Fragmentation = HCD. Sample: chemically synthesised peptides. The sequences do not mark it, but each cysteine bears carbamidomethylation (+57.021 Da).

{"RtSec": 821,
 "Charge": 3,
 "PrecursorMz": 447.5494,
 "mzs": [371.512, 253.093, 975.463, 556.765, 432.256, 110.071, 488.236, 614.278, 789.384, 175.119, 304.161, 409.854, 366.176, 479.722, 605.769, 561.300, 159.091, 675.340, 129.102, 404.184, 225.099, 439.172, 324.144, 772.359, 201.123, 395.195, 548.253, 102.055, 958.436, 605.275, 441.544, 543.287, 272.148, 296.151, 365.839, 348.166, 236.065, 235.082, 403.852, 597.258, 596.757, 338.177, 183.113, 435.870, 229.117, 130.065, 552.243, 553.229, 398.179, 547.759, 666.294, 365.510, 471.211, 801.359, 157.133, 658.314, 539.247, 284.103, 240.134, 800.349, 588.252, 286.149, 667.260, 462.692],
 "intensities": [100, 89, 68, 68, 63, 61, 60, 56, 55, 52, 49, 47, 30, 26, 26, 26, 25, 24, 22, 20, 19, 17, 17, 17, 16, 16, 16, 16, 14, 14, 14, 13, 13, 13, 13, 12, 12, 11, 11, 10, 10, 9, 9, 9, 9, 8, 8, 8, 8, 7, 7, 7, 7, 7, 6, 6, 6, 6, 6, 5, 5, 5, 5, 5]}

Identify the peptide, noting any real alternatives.
IDHWNNEKER
Reliability: very strong

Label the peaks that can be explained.
* 102.055 = imm(E)
* 110.071 = imm(H)
* 159.091 = imm(W)
* 175.119 = y(1)
* 201.123 = a(2)
* 225.099 = int. DH-CO
* 229.117 = b(2)
* 253.093 = int. DH
* 272.148 = y(4)-H2O++
* 286.149 = y(2)-H2O
* 296.151 = int. HW-CO
* 304.161 = y(2)
* 324.144 = int. HW
* 338.177 = y(5)++
* 348.166 = b(3)-H2O
* 366.176 = b(3)
* 371.512 = y(8)+++
* 395.195 = y(6)++
* 409.854 = y(9)+++
* 432.256 = y(3)
* 439.172 = int. DHW
* 441.544 = precursor-H2O+++
* 479.722 = y(7)-NH3++
* 488.236 = y(7)++
* 543.287 = y(4)-H2O
* 547.759 = y(8)-H2O++
* 548.253 = y(8)-NH3++
* 556.765 = y(8)++
* 561.300 = y(4)
* 605.275 = y(9)-H2O++
* 605.769 = y(9)-NH3++
* 614.278 = y(9)++
* 658.314 = y(5)-NH3
* 666.294 = b(5)
* 675.340 = y(5)
* 772.359 = y(6)-NH3
* 789.384 = y(6)
* 958.436 = y(7)-NH3
* 975.463 = y(7)